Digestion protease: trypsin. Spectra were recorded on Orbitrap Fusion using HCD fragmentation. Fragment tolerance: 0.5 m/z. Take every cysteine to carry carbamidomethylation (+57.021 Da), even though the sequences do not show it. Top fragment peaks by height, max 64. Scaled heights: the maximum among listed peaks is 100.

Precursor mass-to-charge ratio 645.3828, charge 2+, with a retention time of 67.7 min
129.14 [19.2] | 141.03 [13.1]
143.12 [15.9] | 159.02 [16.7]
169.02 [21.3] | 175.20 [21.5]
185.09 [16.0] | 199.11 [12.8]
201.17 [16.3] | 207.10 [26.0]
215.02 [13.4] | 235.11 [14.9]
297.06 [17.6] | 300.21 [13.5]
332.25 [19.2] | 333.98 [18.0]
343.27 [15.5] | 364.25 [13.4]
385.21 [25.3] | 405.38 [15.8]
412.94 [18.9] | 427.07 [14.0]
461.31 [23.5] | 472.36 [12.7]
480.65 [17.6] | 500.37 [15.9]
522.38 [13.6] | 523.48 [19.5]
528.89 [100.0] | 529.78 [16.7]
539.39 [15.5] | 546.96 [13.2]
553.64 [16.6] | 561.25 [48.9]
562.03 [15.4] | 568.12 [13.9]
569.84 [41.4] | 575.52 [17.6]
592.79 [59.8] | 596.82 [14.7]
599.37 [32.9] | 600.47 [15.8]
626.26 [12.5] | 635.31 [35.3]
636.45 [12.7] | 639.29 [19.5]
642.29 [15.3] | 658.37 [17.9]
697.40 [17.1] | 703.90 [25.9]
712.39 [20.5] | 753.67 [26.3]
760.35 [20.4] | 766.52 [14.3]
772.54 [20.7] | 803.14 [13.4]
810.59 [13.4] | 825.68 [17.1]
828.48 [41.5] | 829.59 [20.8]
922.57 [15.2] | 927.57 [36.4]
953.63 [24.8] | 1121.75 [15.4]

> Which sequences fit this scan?
1) PAPAQLLVDIPR (prob. 0.99)

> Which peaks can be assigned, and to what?
561.25 (y10^2 or b6-NH3) | 599.37 (y5) | 385.21 (y3) | 953.63 (y8) | 175.20 (y1) | 169.02 (b2) | 772.54 (b8-H2O) | 712.39 (y6) | 500.37 (y4) | 600.47 (y5 M+1) | 1121.75 (y10) | 596.82 (y11^2) | 141.03 (a2)

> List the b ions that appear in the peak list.
b2.